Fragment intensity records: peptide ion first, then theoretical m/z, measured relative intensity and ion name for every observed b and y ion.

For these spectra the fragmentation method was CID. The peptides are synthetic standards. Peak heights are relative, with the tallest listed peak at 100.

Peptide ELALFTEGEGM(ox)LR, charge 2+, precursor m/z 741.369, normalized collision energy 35
pico 243.134 intens. 4 (b2+)
pico 288.203 intens. 7 (y2+)
pico 314.171 intens. 11 (b3+)
pico 427.255 intens. 9 (b4+)
pico 435.238 intens. 6 (y3+)
pico 492.260 intens. 29 (y4+)
pico 528.245 intens. 11 (y9++)
pico 574.324 intens. 14 (b5+)
pico 584.787 intens. 9 (y10++)
pico 620.306 intens. 11 (y11++)
pico 621.302 intens. 14 (y5+)
pico 675.371 intens. 9 (b6+)
pico 676.848 intens. 3 (y12++)
pico 678.324 intens. 70 (y6+)
pico 804.414 intens. 12 (b7+)
pico 807.367 intens. 36 (y7+)
pico 861.435 intens. 5 (b8+)
pico 908.414 intens. 100 (y8+)
pico 990.478 intens. 11 (b9+)
pico 1047.499 intens. 3 (b10+)
pico 1055.483 intens. 87 (y9+)
pico 1168.567 intens. 19 (y10+)
pico 1194.535 intens. 7 (b11+)
pico 1239.604 intens. 8 (y11+)
pico 1307.619 intens. 5 (b12+)

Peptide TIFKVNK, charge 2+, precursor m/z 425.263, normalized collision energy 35
pico 215.139 intens. 17 (b2+)
pico 261.156 intens. 2 (y2+)
pico 318.197 intens. 7 (y5++)
pico 360.224 intens. 3 (y3+)
pico 362.207 intens. 1 (b3+)
pico 374.739 intens. 5 (y6++)
pico 488.319 intens. 5 (y4+)
pico 589.371 intens. 2 (b5+)
pico 635.388 intens. 100 (y5+)
pico 703.414 intens. 3 (b6+)

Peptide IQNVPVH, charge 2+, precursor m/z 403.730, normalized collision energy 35
pico 156.077 intens. 5 (y1+)
pico 226.137 intens. 2 (y4++)
pico 242.150 intens. 39 (b2+)
pico 347.188 intens. 12 (y6++)
pico 352.198 intens. 46 (y3+)
pico 356.193 intens. 8 (b3+)
pico 451.266 intens. 10 (y4+)
pico 455.261 intens. 14 (b4+)
pico 565.309 intens. 100 (y5+)
pico 651.382 intens. 3 (b6+)
pico 693.368 intens. 5 (y6+)

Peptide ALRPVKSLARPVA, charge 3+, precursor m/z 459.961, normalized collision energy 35
pico 171.118 intens. 2 (b3++)
pico 185.128 intens. 7 (b2+)
pico 269.179 intens. 1 (b5++)
pico 286.176 intens. 3 (y3+)
pico 313.703 intens. 5 (y6++)
pico 333.227 intens. 15 (b6++)
pico 341.230 intens. 13 (b3+)
pico 357.219 intens. 11 (y7++)
pico 376.742 intens. 34 (b7++)
pico 421.266 intens. 21 (y8++)
pico 433.285 intens. 24 (b8++)
pico 438.282 intens. 13 (b4+)
pico 442.277 intens. 36 (y4+)
pico 513.314 intens. 100 (y5+)
pico 519.327 intens. 5 (y10++)
pico 537.351 intens. 69 (b5+)
pico 546.854 intens. 8 (b10++)
pico 595.380 intens. 4 (b11++)
pico 597.378 intens. 15 (y11++)
pico 626.398 intens. 43 (y6+)
pico 644.914 intens. 16 (b12++)
pico 653.919 intens. 5 (y12++)
pico 665.446 intens. 83 (b6+)
pico 713.430 intens. 66 (y7+)
pico 752.478 intens. 2 (b7+)